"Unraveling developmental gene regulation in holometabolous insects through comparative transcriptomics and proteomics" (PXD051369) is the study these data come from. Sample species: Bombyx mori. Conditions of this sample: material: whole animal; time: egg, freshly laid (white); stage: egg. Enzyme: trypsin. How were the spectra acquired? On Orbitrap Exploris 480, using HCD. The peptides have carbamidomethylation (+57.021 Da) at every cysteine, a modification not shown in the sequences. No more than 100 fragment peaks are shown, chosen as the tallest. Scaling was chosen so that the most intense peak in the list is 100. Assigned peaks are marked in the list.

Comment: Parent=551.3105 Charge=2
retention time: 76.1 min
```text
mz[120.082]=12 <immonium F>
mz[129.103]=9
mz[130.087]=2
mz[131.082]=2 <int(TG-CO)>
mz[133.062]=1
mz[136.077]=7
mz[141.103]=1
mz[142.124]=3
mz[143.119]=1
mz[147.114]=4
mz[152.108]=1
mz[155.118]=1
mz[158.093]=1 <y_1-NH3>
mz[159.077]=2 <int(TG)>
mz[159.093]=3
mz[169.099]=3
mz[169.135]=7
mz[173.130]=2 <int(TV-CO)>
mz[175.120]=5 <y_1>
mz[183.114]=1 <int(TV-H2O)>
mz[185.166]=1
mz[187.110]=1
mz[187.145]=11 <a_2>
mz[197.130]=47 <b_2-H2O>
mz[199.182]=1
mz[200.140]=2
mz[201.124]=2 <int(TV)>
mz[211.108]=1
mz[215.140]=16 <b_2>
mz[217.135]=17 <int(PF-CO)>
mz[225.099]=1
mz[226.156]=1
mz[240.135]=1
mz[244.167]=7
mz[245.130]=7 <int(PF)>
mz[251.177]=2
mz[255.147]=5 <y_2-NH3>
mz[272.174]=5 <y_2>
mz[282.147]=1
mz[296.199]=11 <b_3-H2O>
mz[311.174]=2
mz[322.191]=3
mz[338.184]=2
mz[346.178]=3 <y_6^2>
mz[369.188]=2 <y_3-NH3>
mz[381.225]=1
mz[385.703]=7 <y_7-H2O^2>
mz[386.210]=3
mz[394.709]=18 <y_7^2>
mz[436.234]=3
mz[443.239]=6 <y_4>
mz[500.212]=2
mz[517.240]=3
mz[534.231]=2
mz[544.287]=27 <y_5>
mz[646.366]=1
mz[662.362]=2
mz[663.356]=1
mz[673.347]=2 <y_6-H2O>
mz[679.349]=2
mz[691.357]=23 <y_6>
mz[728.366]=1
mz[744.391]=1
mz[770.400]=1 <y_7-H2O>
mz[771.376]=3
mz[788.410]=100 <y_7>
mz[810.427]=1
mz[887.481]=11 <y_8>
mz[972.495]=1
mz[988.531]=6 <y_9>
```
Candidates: {"ITVPFTGNPR": 0.99}
Chemical formula: C50H80N14O14; Observed mass: 1100.606 Da; Order not fixed by the main ion series: G7-N8